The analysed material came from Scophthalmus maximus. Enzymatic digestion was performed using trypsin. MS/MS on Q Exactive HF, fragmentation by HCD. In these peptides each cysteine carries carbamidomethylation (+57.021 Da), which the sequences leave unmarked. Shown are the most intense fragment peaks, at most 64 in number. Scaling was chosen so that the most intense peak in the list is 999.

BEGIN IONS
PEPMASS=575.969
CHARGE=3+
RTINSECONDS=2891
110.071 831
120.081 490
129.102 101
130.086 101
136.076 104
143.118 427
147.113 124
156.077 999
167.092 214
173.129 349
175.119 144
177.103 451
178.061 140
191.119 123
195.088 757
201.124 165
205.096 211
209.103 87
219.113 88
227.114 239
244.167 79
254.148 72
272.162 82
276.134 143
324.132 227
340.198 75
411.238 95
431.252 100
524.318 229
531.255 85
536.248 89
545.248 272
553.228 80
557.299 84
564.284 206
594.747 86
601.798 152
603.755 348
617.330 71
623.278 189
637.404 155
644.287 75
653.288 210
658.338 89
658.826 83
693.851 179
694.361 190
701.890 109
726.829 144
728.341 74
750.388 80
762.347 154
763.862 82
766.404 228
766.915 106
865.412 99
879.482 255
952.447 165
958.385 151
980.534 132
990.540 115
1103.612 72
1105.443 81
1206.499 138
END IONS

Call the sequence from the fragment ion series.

Neutral mass 1724.885 Da (precursor m/z 575.969, 3+).

In the y series, reading runs from the C-terminus and begins at water plus a proton (19.018):
y1 156.077: +137.059 = H
y2 227.114: +71.037 = A
y3 340.198: +113.084 = L/I
y4 411.238: +71.040 = A
y5 524.318: +113.080 = L/I
y6 637.404: +113.086 = L/I
y? 990.540: +353.136 = an open gap
y? 1103.612: +113.072 = L/I
Remainder from the last y ion to MH+: 622.28 = an open gap

For the b series, read from the N-terminus and start from a proton (1.007):
b2 195.088: +194.081 = tentatively G + H, order unknown
b3 324.132: +129.044 = E
b? 623.278: +299.146 = tentatively L/I + W, order unknown
b? 865.412: +242.134 = tentatively E + L/I, or K + N, order unknown
b? 952.447: +87.035 = S

Joining the ladders at b 865.412 and y 990.540: 129.05 = E
Joining the ladders at b 952.447 and y 637.404: 137.05 = H

Sequence with mass gaps: <194.081>E<299.146>LESHLLALAH. L is written for L/I.

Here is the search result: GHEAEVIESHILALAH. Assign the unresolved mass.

194.081 Da is GH, whose residues add up to 194.080.
299.146 Da is AEV, whose residues add up to 299.148.
Its calculated mass is 1724.885 Da, and the precursor gives 1724.885.

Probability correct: 0.99
Annotated peaks: 156.08 = y1, 110.07 = imm(H), 195.09 = b2, 545.25 = b10(2+), 227.11 = y2, 524.32 = y5, 766.40 = y14(2+), 324.13 = b3, 167.09 = a2, 623.28 = b6, 693.85 = b13(2+), 952.45 = b9, 637.40 = y6, 601.80 = b11(2+), 990.54 = y9, 701.89 = y13(2+), 431.25 = y8(2+), 865.41 = b8, 411.24 = y4, 536.25 = b10-18(2+), 658.34 = b12(2+), 209.10 = y2-18, 750.39 = b14(2+), 340.20 = y3, 1103.61 = y10